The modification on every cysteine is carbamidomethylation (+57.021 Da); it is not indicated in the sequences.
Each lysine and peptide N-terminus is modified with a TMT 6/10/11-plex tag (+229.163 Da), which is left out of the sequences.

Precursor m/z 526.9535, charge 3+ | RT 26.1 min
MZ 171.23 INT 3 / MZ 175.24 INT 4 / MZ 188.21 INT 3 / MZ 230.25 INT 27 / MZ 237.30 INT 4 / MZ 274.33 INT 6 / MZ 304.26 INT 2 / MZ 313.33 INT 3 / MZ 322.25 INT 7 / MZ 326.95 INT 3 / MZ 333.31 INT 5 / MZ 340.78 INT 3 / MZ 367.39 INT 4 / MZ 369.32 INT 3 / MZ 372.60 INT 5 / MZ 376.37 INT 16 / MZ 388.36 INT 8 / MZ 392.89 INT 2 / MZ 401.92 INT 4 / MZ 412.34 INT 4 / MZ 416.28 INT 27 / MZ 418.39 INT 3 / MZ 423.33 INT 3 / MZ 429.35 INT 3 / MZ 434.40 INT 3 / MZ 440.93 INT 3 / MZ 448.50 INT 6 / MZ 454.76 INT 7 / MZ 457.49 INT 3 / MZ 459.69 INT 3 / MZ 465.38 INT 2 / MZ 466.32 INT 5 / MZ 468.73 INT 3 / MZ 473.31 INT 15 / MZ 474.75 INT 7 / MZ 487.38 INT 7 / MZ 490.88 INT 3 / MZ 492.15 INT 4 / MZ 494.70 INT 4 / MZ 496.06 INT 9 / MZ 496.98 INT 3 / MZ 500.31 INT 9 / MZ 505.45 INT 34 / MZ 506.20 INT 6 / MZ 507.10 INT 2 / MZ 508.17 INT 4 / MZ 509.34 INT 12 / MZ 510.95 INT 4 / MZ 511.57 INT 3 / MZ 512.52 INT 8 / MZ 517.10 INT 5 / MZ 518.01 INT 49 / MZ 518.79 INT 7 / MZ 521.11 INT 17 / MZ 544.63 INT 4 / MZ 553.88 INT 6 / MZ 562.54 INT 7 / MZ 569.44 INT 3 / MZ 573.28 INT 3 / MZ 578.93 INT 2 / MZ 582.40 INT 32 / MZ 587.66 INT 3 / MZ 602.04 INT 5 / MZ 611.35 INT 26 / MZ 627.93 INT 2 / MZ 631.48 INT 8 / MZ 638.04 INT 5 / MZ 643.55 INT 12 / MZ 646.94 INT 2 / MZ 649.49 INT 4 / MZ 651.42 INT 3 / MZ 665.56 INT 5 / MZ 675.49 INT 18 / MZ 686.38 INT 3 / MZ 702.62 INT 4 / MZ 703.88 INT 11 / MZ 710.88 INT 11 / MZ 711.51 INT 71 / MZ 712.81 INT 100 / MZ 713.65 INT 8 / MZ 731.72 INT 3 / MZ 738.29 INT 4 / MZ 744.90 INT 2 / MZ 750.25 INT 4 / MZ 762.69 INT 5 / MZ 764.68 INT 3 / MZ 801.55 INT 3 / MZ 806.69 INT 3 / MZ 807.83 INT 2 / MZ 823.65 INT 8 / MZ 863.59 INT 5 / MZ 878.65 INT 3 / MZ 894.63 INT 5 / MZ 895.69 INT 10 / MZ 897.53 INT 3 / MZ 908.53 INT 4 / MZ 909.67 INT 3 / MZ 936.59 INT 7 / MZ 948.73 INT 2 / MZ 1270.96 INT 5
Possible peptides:
1) GDAGEPGLPGTK + a sodium ion in place of a proton (+21.982 Da) (site open) (0.30)
Precursor neutral mass: 1577.839 Da
Annotation: y1 = 376.37, b3 = 473.31, b4-H2O = 512.52, prec-H2O³⁺ = 521.11, y9²⁺ = 553.88, y4 = 631.48, y11²⁺ = 646.94, y6 = 801.55

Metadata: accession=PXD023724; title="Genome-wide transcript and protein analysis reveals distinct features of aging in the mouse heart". In terms of species, the sample is from Mus musculus. Cross-sectional aging study of hearts from genetically diverse Diversity Outbred mice at 6, 12 and 18 months of age, combining transcriptome and TMT proteome data to find age-related changes and genetic loci modulating them. Ten mice of mixed age and sex were labelled per TMT 10-plex batch, and each batch was fractionated. Sample conditions: strain: Diversity Outbred; material: heart; mixed in run: 10 mice of ages 6, 12 and 18 months, both sexes. Protease for the digest: trypsin. Mass spectrometer Orbitrap Fusion, fragmentation CID. Expect fragment mass errors of up to 0.5 m/z.